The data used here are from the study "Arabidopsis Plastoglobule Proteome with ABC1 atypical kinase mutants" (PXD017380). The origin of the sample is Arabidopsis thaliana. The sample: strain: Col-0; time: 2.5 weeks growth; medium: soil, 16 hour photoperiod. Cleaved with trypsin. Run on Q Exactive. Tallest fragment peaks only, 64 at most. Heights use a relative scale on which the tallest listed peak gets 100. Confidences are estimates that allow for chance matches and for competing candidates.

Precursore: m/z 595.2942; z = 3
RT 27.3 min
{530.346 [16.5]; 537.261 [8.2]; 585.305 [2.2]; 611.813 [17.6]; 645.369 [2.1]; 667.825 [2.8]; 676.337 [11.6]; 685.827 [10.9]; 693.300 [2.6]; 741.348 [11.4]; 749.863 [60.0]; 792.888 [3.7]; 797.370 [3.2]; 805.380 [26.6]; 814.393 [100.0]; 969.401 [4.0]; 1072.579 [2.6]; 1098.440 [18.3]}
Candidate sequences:
  GVEFEYREEDLRNK, probability 0.90
Modified residues: none | Monoisotopic mass: 1782.8537 Da | Explained intensity: 82% | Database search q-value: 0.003 | Source protein: Glutathione S-transferase U19 (GSTU19, Q9ZRW8) | Species: Arabidopsis thaliana | Residues whose order the peaks leave open: G1-V2, Y6-E9, L11-K14
Peaks accounted for: y12++ 814.393 | y11++ 749.863 | y12-H2O++ 805.380 | y9++ 611.813 | y4+ 530.346 | y10++ 676.337 | y11-NH3++ 741.348 | y10-NH3++ 667.825 | y5+ 645.369